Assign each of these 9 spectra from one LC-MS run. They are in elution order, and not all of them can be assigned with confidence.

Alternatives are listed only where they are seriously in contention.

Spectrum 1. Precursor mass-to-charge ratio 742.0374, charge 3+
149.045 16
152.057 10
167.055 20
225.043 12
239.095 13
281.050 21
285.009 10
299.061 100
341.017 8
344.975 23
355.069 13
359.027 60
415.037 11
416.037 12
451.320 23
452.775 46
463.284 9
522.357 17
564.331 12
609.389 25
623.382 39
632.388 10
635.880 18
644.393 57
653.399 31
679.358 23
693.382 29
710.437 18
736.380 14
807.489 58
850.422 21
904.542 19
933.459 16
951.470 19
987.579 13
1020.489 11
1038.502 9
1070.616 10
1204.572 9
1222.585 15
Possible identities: {"(+304.21)-SATDGNTSTT(+79.97)PPTSAK(+304.21)": "strong, 85%", "(+304.21)-SATDGNTST(+79.97)TPPTSAK(+304.21)": "very weak, 10%"}
The doubt is over which residue is modified.
Theoretical neutral mass: 2223.0917 Da
Cleavages seen: 13 of 15
Species: Mus musculus
Residues whose order the peaks leave open: S1-A2, T9-T10
Peak assignments for the first candidate:
451.320	y1
452.775	y6^2
463.284	b2
522.357	y2
564.331	b3
609.389	y3
679.358	b4
710.437	y4
736.380	b5
807.489	y5
850.422	b6
904.542	y6
933.459	b7-H2O
951.470	b7
987.579	y7-H3PO4
1020.489	b8-H2O
1038.502	b8
1222.585	b10-H3PO4

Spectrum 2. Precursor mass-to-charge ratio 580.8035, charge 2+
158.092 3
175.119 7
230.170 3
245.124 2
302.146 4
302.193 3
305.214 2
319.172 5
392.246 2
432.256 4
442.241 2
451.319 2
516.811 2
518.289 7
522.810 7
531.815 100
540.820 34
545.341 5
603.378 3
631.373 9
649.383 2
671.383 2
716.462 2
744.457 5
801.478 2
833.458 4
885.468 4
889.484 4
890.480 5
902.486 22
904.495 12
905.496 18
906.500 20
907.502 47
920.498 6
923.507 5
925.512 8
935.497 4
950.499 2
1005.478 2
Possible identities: {"(+304.21)-SGS(+79.97)IIGSR": "very strong, 98%"}
Theoretical neutral mass: 1159.5923 Da
Cleavages seen: 5 of 7
Species: Mus musculus
Residues whose order the peaks leave open: G2-S3, G6-S7
Peak assignments:
158.092	y1-NH3
175.119	y1
245.124	y2-NH3
302.146	y3-NH3
305.214	whole tag
319.172	y3
392.246	b1
432.256	y4
518.289	b3-H3PO4
531.815	parent-H3PO4^2
545.341	y5
631.373	b4-H3PO4
671.383	y7-H3PO4
744.457	b5-H3PO4
801.478	b6-H3PO4

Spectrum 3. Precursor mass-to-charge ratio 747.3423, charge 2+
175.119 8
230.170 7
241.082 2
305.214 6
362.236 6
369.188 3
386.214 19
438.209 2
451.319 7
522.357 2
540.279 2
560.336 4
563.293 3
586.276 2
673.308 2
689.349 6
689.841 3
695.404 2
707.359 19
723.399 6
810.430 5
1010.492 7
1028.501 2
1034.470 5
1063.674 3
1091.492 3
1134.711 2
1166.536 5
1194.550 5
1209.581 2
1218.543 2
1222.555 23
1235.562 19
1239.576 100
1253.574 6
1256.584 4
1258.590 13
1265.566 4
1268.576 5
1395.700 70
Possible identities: {"(+304.21)-GPTYSMS(+79.97)PNR": "very strong, 99%"}
Theoretical neutral mass: 1492.6706 Da
Cleavages seen: 6 of 9
Species: Mus musculus
Residues whose order the peaks leave open: P2-T3, M6-S7, P8-N9
Peak assignments:
175.119	y1
305.214	whole tag
362.236	b1
369.188	y3-NH3
386.214	y3
560.336	b3
586.276	y5-H3PO4
673.308	y6-H3PO4
695.404	a4
723.399	b4
810.430	b5
1010.492	b7-H3PO4
1034.470	y9-H3PO4

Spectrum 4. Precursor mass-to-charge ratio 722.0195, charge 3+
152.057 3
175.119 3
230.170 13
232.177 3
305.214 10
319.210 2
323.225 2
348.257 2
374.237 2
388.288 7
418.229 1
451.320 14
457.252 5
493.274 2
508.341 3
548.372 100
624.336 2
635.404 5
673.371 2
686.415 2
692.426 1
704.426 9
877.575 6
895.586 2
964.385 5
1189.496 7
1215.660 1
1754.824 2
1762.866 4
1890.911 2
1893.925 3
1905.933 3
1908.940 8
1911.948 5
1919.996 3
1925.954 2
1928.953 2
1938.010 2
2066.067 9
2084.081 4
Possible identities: {"(+304.21)-QS(+79.97)C(+57.02)TILIS(+79.97)TMNK(+304.21)": "very weak, 15%", "(+304.21)-QSC(+57.02)TILIS(+79.97)T(+79.97)MNK(+304.21)": "very weak, 15%", "(+304.21)-QSC(+57.02)T(+79.97)ILIS(+79.97)TMNK(+304.21)": "very weak, 10%", "(+304.21)-QS(+79.97)C(+57.02)TILIST(+79.97)MNK(+304.21)": "very weak, 10%", "anything else": "weak, 50%"}
The doubt is over which residue is modified.
Peak assignments for the first candidate:
305.214	whole tag
451.320	y1

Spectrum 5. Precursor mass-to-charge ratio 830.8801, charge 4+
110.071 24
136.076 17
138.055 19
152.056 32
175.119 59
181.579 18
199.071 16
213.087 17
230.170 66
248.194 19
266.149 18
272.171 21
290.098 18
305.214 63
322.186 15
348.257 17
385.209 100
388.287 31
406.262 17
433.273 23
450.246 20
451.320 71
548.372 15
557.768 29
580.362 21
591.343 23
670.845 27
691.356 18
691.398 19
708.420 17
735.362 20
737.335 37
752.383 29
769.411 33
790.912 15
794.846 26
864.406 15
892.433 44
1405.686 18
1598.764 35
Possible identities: {"(+304.21)-QK(+304.21)FHDS(+79.97)EGDDTEETEDYRQFR": "strong, 90%"}
Theoretical neutral mass: 3319.4916 Da
Cleavages seen: 8 of 20
Species: Mus musculus
Residues whose order the peaks leave open: K2-D9, T11-E13, T14-D16, Y17-R18
Peak assignments:
110.071	immonium H
136.076	immonium Y
175.119	y1
305.214	whole tag
322.186	y2
385.209	y5^2
433.273	b1
450.246	y3
557.768	y8^2
737.335	y11^2
752.383	y5-NH3
769.411	y5
794.846	y12^2

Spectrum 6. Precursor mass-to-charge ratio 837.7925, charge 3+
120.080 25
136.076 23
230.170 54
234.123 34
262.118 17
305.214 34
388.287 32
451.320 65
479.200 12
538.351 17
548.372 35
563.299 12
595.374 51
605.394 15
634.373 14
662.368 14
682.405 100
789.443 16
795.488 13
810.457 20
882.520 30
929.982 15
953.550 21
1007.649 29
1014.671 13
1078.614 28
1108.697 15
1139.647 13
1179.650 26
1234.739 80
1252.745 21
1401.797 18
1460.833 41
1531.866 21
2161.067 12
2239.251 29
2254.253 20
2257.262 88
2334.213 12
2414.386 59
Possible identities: {"(+304.21)-GK(+304.21)GGVTGS(+79.97)PEASISGSK(+304.21)": "very strong, 98%"}
Theoretical neutral mass: 2510.3563 Da
Cleavages seen: 10 of 16
Species: Mus musculus
Residues whose order the peaks leave open: G1-V5, G7-S8, P9-E10
Peak assignments:
305.214	whole tag
451.320	y1
538.351	y2
595.374	y3
682.405	y4
795.488	y5
882.520	y6
953.550	y7
1007.649	b5
1108.697	b6
1179.650	y9
1234.739	b8-H3PO4
1460.833	b10-H3PO4
1531.866	b11-H3PO4

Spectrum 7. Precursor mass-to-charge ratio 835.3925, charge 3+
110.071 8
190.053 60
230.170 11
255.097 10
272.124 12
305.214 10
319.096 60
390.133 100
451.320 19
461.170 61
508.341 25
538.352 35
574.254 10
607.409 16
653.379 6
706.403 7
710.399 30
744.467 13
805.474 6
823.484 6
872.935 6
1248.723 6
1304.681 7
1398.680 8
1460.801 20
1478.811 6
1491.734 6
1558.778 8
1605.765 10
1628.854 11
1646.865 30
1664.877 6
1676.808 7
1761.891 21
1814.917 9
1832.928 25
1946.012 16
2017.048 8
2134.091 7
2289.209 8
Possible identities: {"(+42.01)-M(+15.99)EAALADGEPDRSS(+79.97)LLGDSK(+304.21)": "weak, 60%", "(+42.01)-M(+15.99)EAALADGEPDRS(+79.97)SLLGDSK(+304.21)": "weak, 40%"}
The doubt is over which residue is modified.
Species: Mus musculus
Peak assignments for the first candidate:
190.053	b1
255.097	b2-CH4SO
272.124	int(EAA)
305.214	whole tag
319.096	b2
390.133	b3
451.320	y1
461.170	b4
538.352	y2
574.254	b5
653.379	y3
710.399	y4
805.474	y5-H2O
823.484	y5
1248.723	y9-H3PO4
1460.801	y11-H3PO4
1558.778	y11
1646.865	y13-H3PO4
1761.891	y14-H3PO4
1832.928	y15-H3PO4
1946.012	y16-H3PO4
2017.048	y17-H3PO4

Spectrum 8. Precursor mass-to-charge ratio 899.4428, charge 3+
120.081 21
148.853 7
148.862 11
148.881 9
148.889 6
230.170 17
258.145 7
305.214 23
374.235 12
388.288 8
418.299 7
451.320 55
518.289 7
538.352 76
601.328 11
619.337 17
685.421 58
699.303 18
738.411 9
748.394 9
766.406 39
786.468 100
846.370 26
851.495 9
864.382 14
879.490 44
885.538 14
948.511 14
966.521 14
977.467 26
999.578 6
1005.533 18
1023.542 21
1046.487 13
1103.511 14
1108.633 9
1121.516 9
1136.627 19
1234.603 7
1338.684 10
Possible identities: {"(+304.21)-S(+79.97)SGTFLSGLSDC(+57.02)TNVTFSK(+304.21)": "moderate, 65%", "(+304.21)-SS(+79.97)GTFLSGLSDC(+57.02)TNVTFSK(+304.21)": "very weak, 30%"}
The doubt is over which residue is modified.
Species: Mus musculus
Peak assignments for the first candidate:
120.081	immonium F
258.145	int(LSG)
305.214	whole tag
451.320	y1
518.289	b3-H3PO4
538.352	y2
619.337	b4-H3PO4
685.421	y3
699.303	b4-H2O
766.406	b5-H3PO4
786.468	y4
846.370	b5-H2O
864.382	b5
879.490	b6-H3PO4
885.538	y5
966.521	b7-H3PO4
977.467	b6
999.578	y6
1023.542	b8-H3PO4
1046.487	b7-H2O
1103.511	b8-H2O
1121.516	b8
1136.627	b9-H3PO4
1234.603	b9
1338.684	b11-H3PO4

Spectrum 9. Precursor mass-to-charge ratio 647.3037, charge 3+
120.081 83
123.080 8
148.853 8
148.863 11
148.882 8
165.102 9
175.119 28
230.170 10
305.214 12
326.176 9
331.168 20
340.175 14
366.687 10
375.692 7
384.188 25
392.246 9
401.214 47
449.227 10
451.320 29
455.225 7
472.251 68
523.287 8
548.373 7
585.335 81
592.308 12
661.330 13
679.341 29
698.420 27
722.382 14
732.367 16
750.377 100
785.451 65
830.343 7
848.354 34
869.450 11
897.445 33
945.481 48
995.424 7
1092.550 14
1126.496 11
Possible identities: {"(+304.21)-SMS(+79.97)SAFC(+57.02)SLLAPER": "strong, 95%"}
Theoretical neutral mass: 1938.8905 Da
Cleavages seen: 10 of 13
Species: Mus musculus
Residues whose order the peaks leave open: S3-A5, P12-E13
Peak assignments:
120.081	immonium F
175.119	y1
305.214	whole tag
384.188	y3-NH3
392.246	b1
401.214	y3
455.225	y4-NH3
472.251	y4
523.287	b2
585.335	y5
592.308	b3-H3PO4
679.341	b4-H3PO4
698.420	y6
750.377	b5-H3PO4
785.451	y7
830.343	b5-H2O
848.354	b5
897.445	b6-H3PO4
945.481	y8
995.424	b6
1092.550	y9

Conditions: The origin of the sample is Mus musculus. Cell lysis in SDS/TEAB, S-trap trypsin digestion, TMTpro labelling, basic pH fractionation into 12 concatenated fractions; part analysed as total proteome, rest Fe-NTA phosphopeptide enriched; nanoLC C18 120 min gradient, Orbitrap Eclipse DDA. Recorded for this sample: material: chondrocytes; extract: phosphopeptide enriched (Fe-NTA); fraction: 05. The protein sample was treated with trypsin for digestion.